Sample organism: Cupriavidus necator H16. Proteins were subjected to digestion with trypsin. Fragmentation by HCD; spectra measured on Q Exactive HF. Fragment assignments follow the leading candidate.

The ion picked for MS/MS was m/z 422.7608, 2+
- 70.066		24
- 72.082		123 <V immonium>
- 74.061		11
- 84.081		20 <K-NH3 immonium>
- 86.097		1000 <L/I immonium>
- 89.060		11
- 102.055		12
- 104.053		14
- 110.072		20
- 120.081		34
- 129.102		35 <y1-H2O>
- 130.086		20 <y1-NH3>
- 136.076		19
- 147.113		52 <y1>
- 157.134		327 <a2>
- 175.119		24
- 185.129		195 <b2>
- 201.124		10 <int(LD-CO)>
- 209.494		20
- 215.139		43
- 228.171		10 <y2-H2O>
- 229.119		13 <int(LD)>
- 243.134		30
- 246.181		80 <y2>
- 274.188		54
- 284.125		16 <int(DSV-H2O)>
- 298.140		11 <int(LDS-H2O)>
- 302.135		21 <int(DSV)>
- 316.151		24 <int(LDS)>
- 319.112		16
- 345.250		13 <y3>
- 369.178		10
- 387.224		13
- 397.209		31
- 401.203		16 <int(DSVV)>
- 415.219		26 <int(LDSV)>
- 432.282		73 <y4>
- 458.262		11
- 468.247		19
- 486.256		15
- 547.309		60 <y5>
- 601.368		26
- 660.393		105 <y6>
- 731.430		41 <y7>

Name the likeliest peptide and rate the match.
LALDSVVK (prob. 0.99)

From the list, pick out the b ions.
b2.

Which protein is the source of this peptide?
Thiamine pyrimidine synthase (H16_A0467, Q0KEF4), residues 318 to 325 (shared; other genes: 1).

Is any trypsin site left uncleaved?
Missed cleavages: none.

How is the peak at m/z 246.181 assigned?
The identity of the m/z 246.181 peak is y2: the last 2 residues (VK), charge 1+.